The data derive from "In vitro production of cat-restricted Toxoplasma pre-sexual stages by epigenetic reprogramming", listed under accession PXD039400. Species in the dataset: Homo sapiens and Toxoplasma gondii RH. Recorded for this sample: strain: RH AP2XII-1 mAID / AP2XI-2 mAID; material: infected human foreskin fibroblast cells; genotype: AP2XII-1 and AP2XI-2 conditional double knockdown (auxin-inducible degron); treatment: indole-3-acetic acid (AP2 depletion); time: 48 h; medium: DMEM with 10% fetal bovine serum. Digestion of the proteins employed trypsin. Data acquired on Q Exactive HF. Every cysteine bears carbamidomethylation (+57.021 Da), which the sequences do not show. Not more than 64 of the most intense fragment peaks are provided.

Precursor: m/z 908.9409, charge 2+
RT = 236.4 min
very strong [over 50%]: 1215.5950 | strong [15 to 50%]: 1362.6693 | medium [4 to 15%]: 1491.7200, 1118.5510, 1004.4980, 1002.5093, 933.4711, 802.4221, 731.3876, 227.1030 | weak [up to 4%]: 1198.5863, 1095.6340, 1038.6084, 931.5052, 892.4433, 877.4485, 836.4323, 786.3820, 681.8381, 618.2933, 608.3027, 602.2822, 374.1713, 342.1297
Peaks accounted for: [(227.1030, "int PE"), (342.1297, "int DPE"), (374.1713, "int PEF"), (602.2822, "b5+"), (608.3027, "y10++"), (618.2933, "y4+"), (681.8381, "y11++"), (731.3876, "y5+"), (786.3820, "y13-NH3++"), (802.4221, "y6+"), (933.4711, "y7+"), (1004.4980, "y8+"), (1118.5510, "y9+"), (1198.5863, "y10-NH3+"), (1215.5950, "y10+"), (1362.6693, "y11+"), (1491.7200, "y12+")]
Ranking: {"LDPEFPNAMALWEQR": "99%"}
Mods: none | Error: +3.2 ppm | Share of listed intensity explained: 90% | Order not fixed by the main ion series: L1-P3, W12-R15